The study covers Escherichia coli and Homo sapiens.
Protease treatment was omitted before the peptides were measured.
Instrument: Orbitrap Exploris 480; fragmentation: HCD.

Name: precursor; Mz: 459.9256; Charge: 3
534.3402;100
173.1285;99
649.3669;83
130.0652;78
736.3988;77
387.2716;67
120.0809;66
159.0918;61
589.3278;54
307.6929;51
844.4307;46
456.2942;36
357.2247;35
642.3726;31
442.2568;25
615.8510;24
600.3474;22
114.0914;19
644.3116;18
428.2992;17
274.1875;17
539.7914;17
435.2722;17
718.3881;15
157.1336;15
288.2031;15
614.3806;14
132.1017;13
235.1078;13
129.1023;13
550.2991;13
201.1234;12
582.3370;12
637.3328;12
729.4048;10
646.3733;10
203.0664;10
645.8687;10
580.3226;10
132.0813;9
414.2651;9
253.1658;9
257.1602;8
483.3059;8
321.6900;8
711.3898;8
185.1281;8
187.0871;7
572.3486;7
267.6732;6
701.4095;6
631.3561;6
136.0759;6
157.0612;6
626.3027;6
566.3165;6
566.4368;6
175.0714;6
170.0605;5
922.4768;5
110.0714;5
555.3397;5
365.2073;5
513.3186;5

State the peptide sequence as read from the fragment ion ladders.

In neutral form, the 3+ precursor at m/z 459.9256 has a mass of 1376.755 Da.

In the y series, reading runs from the C-terminus and begins at water plus a proton (19.018):
y2 274.1875: +255.1697 = a gap that may be R + V (this step gives no order)
y3 387.2716: +113.0841 = L/I
y4 534.3402: +147.0686 = F
y5 649.3669: +115.0267 = D
y6 736.3988: +87.0319 = S
y7 922.4768: +186.0780 = W
Subtracting the last y ion from MH+: 455.29 = an unread stretch

b series, reading in from the N-terminus, initial value a proton (1.007):
b2 201.1234: +200.1161 = a gap that may be L/I + S, or T + V (this step gives no order)
b3 357.2247: +156.1013 = R
b4 456.2942: +99.0695 = V
b5 642.3726: +186.0784 = W
b6 729.4048: +87.0322 = S
b7 844.4307: +115.0259 = D

From these steps alone: <gap 200.1161>RVWSDFL<gap 255.1697>. Each L may be isoleucine.

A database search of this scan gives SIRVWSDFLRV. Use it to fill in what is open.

200.1161: SI, 200.116 by calculation
255.1697: RV, 255.170 by calculation
The peptide's calculated mass is 1376.756 Da.

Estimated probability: 0.99
Labelled peaks:
- 274.1875: y2 +RV
- 387.2716: y3 +L
- 534.3402: y4 +F
- 267.6732: y4++
- 649.3669: y5 +D
- 736.3988: y6 +S
- 922.4768: y7 +W
- 589.3278: y9++ +RV
- 645.8687: y10++ +I
- 201.1234: b2 +SI
- 357.2247: b3 +R
- 456.2942: b4 +V
- 642.3726: b5 +W
- 321.6900: b5++
- 729.4048: b6 +S
- 365.2073: b6++
- 844.4307: b7 +D
- 257.1602: y2-NH3
- 631.3561: y5-H2O
- 718.3881: y6-H2O
- 580.3226: y9-H2O++
- 711.3898: b6-H2O
- 173.1285: a2
- 428.2992: a4
- 614.3806: a5
- 701.4095: a6
- 175.0714: internal SD-CO
- 203.0664: internal SD
- 442.2568: internal RVW
- 555.3397: internal IRVW
- 120.0809: imm(F)
- 159.0918: imm(W)
- 646.3733: y10++ M+1